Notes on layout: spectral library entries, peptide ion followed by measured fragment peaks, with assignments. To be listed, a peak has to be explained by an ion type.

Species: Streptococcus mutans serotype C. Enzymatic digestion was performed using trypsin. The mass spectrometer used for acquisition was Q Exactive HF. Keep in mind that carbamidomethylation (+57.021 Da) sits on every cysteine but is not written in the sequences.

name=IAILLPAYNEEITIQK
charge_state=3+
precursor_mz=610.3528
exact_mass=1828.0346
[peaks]
129.1023 ... 21 <y1-H2O>, 130.0865 ... 11 <y1-NH3>, 136.0757 ... 100 <immonium Y>, 141.1020 ... 19 <int PA-CO>, 147.1125 ... 18 <y1>
157.1334 ... 33 <a2>, 169.0973 ... 31 <int PA>, 185.1284 ... 62 <b2>, 187.1440 ... 12 <int IT-CO>, 197.1291 ... 5 <int IT-H2O>
199.1805 ... 25 <int IL-CO>, 211.1444 ... 4 <int LP>, 215.1395 ... 11 <int IT>, 226.0822 ... 4 <int NE-H2O>, 227.1752 ... 39 <int IL>
242.1486 ... 7 <int IQ>, 244.0924 ... 8 <int NE>, 257.1613 ... 25 <y2-H2O>, 258.1433 ... 38 <y2-NH3>, 275.1712 ... 32 <y2>
278.1135 ... 11 <int YN>, 282.1815 ... 11 <int LPA>, 298.2117 ... 94 <b3>, 332.1600 ... 14 <int PAY>, 340.2585 ... 21 <int ILL>
373.1357 ... 9 <int NEE>, 383.2998 ... 22 <a4>, 388.2561 ... 23 <y3>, 395.2647 ... 8 <int LLPA>, 411.2956 ... 74 <b4>
446.2004 ... 14 <int PAYN>, 489.3026 ... 51 <y4>, 496.3876 ... 7 <a5>, 524.3808 ... 22 <b5>, 575.2454 ... 14 <int PAYNE>
602.3853 ... 37 <y5>, 653.3370 ... 15 <y11++>, 704.2910 ... 9 <int PAYNEE>, 731.4313 ... 34 <y6>, 842.4562 ... 8 <y7-H2O>
860.4778 ... 22 <y7>, 957.4849 ... 9 <y8-NH3>, 974.5226 ... 27 <y8>, 1120.5563 ... 5 <y9-NH3>, 1137.5830 ... 16 <y9>
1208.6038 ... 9 <y10>, 1305.6820 ... 14 <y11>
Confidence in the match: 0.99

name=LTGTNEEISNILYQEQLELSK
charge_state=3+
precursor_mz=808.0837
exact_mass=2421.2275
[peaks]
187.1444 ... 13 <a2>, 201.1239 ... 5 <int IS>, 202.0826 ... 15 <int SN>, 215.1394 ... 17 <b2>, 234.1445 ... 33 <y2>
240.0981 ... 5 <int QE-H2O>, 243.1342 ... 16 <int EI>, 244.0924 ... 5 <int NE>, 249.1593 ... 24 <int LY-CO>, 258.1093 ... 16 <int QE>
277.1547 ... 6 <int LY>, 292.1288 ... 22 <int YQ>, 315.1653 ... 7 <int ISN>, 347.2293 ... 26 <y3>, 476.2685 ... 29 <y4>
589.3539 ... 23 <y5>, 599.2668 ... 6 <b6-NH3>, 616.2967 ... 6 <b6>, 700.3783 ... 14 <y6-NH3>, 717.4111 ... 18 <y6>
727.3267 ... 13 <b7-H2O>, 728.3112 ... 12 <b7-NH3>, 745.3356 ... 34 <b7>, 828.4472 ... 5 <y7-H2O>, 830.4264 ... 6 <a8>
840.4038 ... 15 <b8-H2O>, 841.3963 ... 6 <b8-NH3>, 846.4560 ... 52 <y7>, 858.4114 ... 14 <b8>, 927.4467 ... 13 <b9-H2O>
928.4293 ... 7 <b9-NH3>, 956.5021 ... 5 <y8-H2O>, 957.4899 ... 31 <y8-NH3>, 974.5120 ... 52 <y8>, 1041.4895 ... 26 <b10-H2O>
1042.4697 ... 27 <b10-NH3>, 1059.5010 ... 37 <b10>, 1120.5460 ... 5 <y9-NH3>, 1137.5786 ... 100 <y9>, 1154.5630 ... 6 <b11-H2O>
1155.5485 ... 14 <b11-NH3>, 1172.5824 ... 31 <b11>, 1250.6528 ... 37 <y10>
Confidence in the match: 0.99

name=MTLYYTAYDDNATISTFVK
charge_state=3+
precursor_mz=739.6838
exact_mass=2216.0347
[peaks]
205.0997 ... 12 <a2>, 215.0838 ... 60 <b2-H2O>, 233.0944 ... 37 <b2>, 246.1803 ... 28 <y2>, 318.1443 ... 31 <int YTA-H2O>
328.1666 ... 68 <b3-H2O>, 336.1569 ... 18 <int YTA>, 346.1776 ... 21 <b3>, 393.2494 ... 29 <y3>, 494.2946 ... 26 <y4>
581.3287 ... 79 <y5>, 694.4130 ... 74 <y6>, 795.4605 ... 100 <y7>, 866.4937 ... 34 <y8>, 980.5280 ... 23 <y9>
1210.5847 ... 13 <y11>
Confidence in the match: 0.99